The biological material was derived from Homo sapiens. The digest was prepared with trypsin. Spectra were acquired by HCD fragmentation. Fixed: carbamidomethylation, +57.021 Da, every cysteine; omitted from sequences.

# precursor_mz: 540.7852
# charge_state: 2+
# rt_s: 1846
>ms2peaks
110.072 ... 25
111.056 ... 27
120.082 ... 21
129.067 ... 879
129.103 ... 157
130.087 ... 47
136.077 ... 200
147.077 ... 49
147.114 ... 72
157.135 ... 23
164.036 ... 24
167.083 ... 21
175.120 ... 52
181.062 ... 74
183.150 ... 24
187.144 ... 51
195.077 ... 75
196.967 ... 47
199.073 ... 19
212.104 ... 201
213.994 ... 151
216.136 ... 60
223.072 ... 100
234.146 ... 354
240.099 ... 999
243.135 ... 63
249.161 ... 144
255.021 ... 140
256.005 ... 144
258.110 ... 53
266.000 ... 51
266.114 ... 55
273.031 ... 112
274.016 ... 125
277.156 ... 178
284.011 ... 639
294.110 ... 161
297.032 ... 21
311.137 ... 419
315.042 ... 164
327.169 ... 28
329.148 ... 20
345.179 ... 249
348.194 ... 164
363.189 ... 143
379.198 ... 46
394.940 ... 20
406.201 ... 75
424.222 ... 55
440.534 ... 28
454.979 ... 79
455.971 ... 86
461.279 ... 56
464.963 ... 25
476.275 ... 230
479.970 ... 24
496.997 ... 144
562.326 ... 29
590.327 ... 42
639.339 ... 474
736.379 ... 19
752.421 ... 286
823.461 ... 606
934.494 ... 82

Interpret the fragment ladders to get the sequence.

The 2+ precursor ion, m/z 540.7852, has neutral mass 1079.556 Da.

y series, C-terminal end first, starting from the mass of water plus a proton (19.018):
y1 147.114: +128.096 = K
y2 234.146: +87.032 = S
y3 363.189: +129.043 = E
y4 476.275: +113.086 = L/I
y5 639.339: +163.064 = Y
y6 752.421: +113.082 = L/I
y7 823.461: +71.040 = A
Spacing between the final y ion and MH+: 257.10 = a gap that could be A + W, or C(+57.02) + P, or E + Q

The b series goes from the N-terminus, and its starting value is a proton (1.007):
b2 258.110: +257.103 = a gap that could be A + W, or C(+57.02) + P, or E + Q
b3 329.148: +71.038 = A

From these steps alone: (257.103 Da)ALYLESK. Any L could be I.

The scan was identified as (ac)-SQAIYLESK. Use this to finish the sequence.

The gap of 257.103 is (ac)-SQ, calculated 257.101.
Whole peptide: calculated 1079.550 Da, measured 1079.556.

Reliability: 99%
Explained peaks: 129.103 = y1-H2O, 130.087 = y1-NH3, 136.077 = Imm-Y, 147.114 = y1, 216.136 = y2-H2O, 234.146 = y2, 240.099 = b2-H2O, 243.135 = internal-LE, 249.161 = internal-IY-CO, 258.110 = b2, 277.156 = internal-IY, 311.137 = b3-H2O, 329.148 = b3, 345.179 = y3-H2O, 348.194 = internal-AIY, 363.189 = y3, 406.201 = internal-YLE, 424.222 = b4-H2O, 461.279 = internal-AIYL, 476.275 = y4, 639.339 = y5, 752.421 = y6, 823.461 = y7, 934.494 = y8-NH3